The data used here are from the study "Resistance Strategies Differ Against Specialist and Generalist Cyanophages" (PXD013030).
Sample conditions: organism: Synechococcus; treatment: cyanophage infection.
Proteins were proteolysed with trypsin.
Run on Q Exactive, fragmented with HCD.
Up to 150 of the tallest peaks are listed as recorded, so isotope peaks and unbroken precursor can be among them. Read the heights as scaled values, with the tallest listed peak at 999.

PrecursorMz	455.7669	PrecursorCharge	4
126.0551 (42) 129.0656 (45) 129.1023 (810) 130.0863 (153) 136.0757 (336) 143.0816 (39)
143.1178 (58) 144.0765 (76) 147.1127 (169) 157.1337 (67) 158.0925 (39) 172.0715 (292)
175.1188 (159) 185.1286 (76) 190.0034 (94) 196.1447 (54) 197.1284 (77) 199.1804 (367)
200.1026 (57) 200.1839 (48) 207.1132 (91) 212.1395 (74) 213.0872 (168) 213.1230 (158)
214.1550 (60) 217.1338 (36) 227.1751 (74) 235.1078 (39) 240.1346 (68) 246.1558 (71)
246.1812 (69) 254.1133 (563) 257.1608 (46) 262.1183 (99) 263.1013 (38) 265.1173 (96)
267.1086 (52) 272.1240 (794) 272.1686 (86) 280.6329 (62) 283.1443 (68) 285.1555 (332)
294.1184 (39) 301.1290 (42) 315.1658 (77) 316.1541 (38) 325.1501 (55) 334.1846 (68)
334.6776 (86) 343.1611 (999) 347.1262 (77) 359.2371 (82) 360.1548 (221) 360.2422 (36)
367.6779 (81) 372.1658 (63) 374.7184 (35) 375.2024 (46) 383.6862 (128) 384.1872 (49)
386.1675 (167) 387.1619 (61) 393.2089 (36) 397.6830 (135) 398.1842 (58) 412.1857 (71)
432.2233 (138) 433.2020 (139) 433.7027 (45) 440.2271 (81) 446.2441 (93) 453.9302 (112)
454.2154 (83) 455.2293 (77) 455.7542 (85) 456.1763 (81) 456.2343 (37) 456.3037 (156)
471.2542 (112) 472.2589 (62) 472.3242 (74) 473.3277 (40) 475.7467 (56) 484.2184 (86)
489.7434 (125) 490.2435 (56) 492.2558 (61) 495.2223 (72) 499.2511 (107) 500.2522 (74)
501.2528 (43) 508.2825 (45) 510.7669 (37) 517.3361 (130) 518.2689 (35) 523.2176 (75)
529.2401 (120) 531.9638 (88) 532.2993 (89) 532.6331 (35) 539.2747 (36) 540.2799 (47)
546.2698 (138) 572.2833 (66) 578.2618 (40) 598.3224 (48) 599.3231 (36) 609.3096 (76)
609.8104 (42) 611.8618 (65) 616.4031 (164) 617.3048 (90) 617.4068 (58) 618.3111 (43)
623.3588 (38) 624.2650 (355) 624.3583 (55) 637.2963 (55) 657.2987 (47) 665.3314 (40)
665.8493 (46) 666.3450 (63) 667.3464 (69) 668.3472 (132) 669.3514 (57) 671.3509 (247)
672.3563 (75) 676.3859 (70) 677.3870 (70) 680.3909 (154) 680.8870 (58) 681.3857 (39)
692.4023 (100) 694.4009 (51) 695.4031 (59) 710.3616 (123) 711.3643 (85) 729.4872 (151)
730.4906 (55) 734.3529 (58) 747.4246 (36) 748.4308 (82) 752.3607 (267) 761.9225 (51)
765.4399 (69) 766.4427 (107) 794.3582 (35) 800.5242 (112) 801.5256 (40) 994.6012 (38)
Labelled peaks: 147.1127: y1, 246.1812: y2, 517.3361: y5, 616.4031: y6, 729.4872: y7, 800.5242: y8, 994.6012: y10, 611.8618: y12++, 680.3909: y13++, 453.9302: y13+++, 761.9225: y14++, 508.2825: y14+++, 531.9638: y15+++, 227.1751: b2, 510.7669: b9++, 129.1023: y1-H2O, 130.0863: y1-NH3, 199.1804: a2, 136.0757: immonium Y, 200.1839: a2 iso1, 532.2993: y15+++ iso1, 532.6331: y15+++ iso2, 617.4068: y6 iso1, 680.8870: y13++ iso1, 681.3857: y13++ iso2, 730.4906: y7 iso1, 801.5256: y8 iso1
Proposed peptide: LIAYHEVGHAIVGTLVK
Assignment confidence: possible, 50%
Other contenders: LIAYHEVGHALVGTLVK (possible, 50%)
The I/L forms fit the peaks equally well.
Neutral mass: 1819.038 Da